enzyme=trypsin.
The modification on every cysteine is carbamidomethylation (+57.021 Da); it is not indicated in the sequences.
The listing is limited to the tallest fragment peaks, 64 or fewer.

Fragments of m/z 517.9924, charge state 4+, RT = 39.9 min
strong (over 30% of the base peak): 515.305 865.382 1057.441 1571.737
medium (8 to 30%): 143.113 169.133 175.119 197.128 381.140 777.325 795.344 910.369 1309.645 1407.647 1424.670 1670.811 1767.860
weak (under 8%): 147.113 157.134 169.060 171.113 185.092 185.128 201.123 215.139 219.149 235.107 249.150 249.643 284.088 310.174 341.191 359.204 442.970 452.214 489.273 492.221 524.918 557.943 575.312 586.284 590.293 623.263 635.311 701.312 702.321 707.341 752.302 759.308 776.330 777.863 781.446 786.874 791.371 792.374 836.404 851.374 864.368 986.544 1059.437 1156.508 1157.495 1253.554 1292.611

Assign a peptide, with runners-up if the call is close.
EGDPVFDCYSLRDPSRR, probability 99%

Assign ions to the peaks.
169.06 b2-H2O; 169.13 int(PV-CO); 175.12 y1; 185.09 int(PS); 197.13 int(PV); 201.12 int(SL); 249.15 y4-H2O++; 249.64 y4-NH3++; 284.09 b3-H2O; 341.19 int(PSR); 381.14 b4-H2O; 515.31 y4; 575.31 y9++; 777.86 y12-NH3++; 986.54 y8; 1292.61 y10-NH3; 1309.65 y10; 1407.65 y11-NH3; 1424.67 y11; 1571.74 y12; 1670.81 y13; 1767.86 y14

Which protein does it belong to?
ubiquitinyl hydrolase 1 (SMACR_08750, A0A8S9A009), residues 31 to 47.

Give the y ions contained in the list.
y1, y4, y8, y9, y10, y11, y12, y13 and y14.